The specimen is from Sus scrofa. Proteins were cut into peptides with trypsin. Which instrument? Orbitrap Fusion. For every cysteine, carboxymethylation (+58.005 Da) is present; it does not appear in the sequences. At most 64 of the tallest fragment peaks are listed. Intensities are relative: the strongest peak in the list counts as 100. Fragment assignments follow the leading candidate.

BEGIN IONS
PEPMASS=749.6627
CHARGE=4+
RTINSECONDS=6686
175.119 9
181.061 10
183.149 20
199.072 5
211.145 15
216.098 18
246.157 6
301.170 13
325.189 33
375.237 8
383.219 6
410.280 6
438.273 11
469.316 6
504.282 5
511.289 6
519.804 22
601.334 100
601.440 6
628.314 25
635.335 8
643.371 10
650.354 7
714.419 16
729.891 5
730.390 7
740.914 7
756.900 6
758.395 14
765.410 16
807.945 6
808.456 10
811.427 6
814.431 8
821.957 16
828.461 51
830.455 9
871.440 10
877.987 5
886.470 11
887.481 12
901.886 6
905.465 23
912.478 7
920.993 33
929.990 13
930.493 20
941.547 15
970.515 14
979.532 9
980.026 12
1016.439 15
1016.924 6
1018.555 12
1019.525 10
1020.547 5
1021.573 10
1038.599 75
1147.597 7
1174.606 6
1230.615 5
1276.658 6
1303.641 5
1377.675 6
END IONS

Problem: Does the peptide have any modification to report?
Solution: None to report.

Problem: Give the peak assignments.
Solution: y1 +R at 175.119; y3 +SL at 375.237; y4 +E at 504.282; y5 +P at 601.334; y5(2+) at 301.170; y6 +L at 714.419; y7 +N at 828.461; y8 +L at 941.547; y9 +P at 1038.599; y9(2+) at 519.804; y17(3+) at 635.335; b4 at 469.316; b12(2+) at 729.891; b13(2+) +A at 765.410; b14(2+) +L at 821.957; b15(2+) +E at 886.470; b16(2+) +S at 929.990; b17(2+) +V at 979.532; y7-17 at 811.427; y9-17 at 1021.573; y9-17(2+) at 511.289; b13-17(2+) at 756.900; b16-18(2+) at 920.993; b17-18(2+) at 970.515; internal-PL-28 at 183.149; internal-PL at 211.145; internal-PLN at 325.189; internal-PLNL at 438.273; b12(2+) 13C at 730.390; b16(2+) 13C at 930.493; b17(2+) 13C at 980.026

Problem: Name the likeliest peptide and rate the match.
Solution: {"LNKLSFLYLDHNALESVPLNLPESLR": 0.99}

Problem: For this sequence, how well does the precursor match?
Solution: The error is +1.3 ppm, given a calculated m/z of 749.6617.

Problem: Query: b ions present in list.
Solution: b4, b12, b13, b14, b15, b16 and b17.